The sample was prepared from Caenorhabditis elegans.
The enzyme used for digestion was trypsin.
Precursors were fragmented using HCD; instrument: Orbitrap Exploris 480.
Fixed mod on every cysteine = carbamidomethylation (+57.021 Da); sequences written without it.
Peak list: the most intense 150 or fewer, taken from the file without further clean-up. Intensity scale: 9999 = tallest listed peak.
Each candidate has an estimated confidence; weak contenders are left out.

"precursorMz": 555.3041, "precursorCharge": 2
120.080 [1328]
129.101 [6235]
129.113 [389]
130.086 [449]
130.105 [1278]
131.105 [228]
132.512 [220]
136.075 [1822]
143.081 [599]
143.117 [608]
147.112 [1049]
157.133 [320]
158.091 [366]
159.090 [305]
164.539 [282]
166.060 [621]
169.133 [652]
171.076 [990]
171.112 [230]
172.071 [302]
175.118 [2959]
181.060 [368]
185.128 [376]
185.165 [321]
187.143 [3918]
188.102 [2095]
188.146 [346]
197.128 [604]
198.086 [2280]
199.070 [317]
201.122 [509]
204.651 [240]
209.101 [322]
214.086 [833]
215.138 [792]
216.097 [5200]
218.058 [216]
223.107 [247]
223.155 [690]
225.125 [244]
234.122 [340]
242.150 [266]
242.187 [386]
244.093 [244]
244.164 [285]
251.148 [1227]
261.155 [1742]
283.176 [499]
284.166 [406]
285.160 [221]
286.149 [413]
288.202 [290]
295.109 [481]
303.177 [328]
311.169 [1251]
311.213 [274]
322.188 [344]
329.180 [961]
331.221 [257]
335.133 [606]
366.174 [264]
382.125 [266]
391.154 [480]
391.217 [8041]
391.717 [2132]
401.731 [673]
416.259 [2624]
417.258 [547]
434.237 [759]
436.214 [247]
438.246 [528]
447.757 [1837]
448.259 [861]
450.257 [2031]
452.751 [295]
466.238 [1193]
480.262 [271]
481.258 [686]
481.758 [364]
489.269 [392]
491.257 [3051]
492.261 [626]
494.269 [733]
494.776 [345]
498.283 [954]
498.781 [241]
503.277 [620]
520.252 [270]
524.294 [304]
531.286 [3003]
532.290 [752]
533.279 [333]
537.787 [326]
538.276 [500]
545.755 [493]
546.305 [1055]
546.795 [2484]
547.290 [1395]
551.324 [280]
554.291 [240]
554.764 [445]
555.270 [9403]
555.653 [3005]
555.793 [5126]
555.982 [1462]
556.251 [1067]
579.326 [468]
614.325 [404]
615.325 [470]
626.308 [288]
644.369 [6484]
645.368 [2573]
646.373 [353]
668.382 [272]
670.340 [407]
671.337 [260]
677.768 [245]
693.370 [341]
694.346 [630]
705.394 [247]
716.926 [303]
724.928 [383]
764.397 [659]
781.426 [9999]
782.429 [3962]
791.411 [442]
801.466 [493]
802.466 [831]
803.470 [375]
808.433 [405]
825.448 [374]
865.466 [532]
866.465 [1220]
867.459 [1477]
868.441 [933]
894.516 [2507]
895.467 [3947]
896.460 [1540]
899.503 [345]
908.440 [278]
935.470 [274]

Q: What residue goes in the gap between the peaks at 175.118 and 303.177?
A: The separation is 128.059, consistent with glutamine (Q) at residue mass 128.059.

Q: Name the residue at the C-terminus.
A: That is arginine (R).

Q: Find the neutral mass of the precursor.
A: With 1.00728 as the proton mass, (m/z − 1.00728) × 2 = 1108.594 Da.

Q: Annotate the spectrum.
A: Imm-R at 129.113, y(1)-NH3 at 158.091, y(1) at 175.118, int. TI-CO at 187.143, a(2) at 188.102, int. TI-CO iso1 at 188.146, int. TI-H2O at 197.128, b(2)-H2O at 198.086, b(2)-NH3 at 199.070, int. TI at 215.138, b(2) at 216.097, int. IH-CO at 223.155, int. LQ at 242.150, int. IH at 251.148, y(2)-NH3 at 286.149, y(2) at 303.177, b(3)-H2O at 311.169, b(3) at 329.180, int. HLD at 366.174, y(6)++ at 391.217, y(6)++ iso1 at 391.717, y(3) at 416.259, a(4) at 438.246, y(7)++ at 447.757, y(7)++ iso1 at 448.259, b(4) at 466.238, y(8)++ at 498.283, y(8)++ iso1 at 498.781, y(4) at 531.286, y(4) iso1 at 532.290, precursor-NH3++ at 546.795, a(5) at 551.324, b(5) at 579.326, y(5) at 644.369, y(5) iso1 at 645.368, y(5) iso2 at 646.373, b(6) at 694.346, y(6)-NH3 at 764.397, y(6) at 781.426, y(6) iso1 at 782.429, y(7) at 894.516

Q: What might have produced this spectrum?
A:
- NTIHLDLQR (confidence 99%)

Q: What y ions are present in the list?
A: y1, y2, y3, y4, y5, y6, y7 and y8.

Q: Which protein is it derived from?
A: NAD-dependent protein deacetylase sir-2.1 (sir-2.1, Q21921), residues 569 to 577.

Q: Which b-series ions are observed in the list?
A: b2, b3, b4, b5 and b6.

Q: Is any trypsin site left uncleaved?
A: No.